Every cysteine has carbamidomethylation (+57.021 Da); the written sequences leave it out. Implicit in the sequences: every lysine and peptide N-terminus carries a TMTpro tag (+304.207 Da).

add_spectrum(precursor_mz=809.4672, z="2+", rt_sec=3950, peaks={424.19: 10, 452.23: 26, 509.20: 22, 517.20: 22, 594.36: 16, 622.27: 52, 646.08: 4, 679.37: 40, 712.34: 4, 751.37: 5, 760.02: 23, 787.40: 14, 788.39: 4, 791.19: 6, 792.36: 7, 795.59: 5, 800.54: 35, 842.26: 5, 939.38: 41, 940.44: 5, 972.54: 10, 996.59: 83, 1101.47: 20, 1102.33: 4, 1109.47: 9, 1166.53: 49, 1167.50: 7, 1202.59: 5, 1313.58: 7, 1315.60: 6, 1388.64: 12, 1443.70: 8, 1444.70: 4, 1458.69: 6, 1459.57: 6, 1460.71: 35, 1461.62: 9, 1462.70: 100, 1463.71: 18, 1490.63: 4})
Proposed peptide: FGIGPPVETIQR [99%]
Theoretical neutral mass: 1616.9211 Da
Intensity explained: 64%
Backbone bonds with an ion: 10 of 11
From protein: Titin (TTN, Q8WZ42)
Residues: 16918-16929
Precursor neutral mass: 1616.920 Da
Fragment annotation: 996.59 -> y9, 622.27 -> b3, 1166.53 -> y11, 939.38 -> y8, 679.37 -> b4, 800.54 -> precursor-18^2, 452.23 -> b1, 509.20 -> b2, 517.20 -> y4, 1101.47 -> b8, 594.36 -> a3, 972.54 -> b7, 424.19 -> a1, 1109.47 -> y10, 1443.70 -> b11, 1167.50 -> y11 iso1, 1315.60 -> b10, 842.26 -> y7, 940.44 -> y8 iso1, 1202.59 -> b9, 1444.70 -> b11 iso1, 1102.33 -> b8 iso1

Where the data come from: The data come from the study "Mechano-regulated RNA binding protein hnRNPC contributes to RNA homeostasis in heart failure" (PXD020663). Sample origin: Homo sapiens. The digesting enzyme was trypsin. Instrument and fragmentation method: Orbitrap Fusion Lumos, CID. Fragment m/z values are accurate only to about 0.5.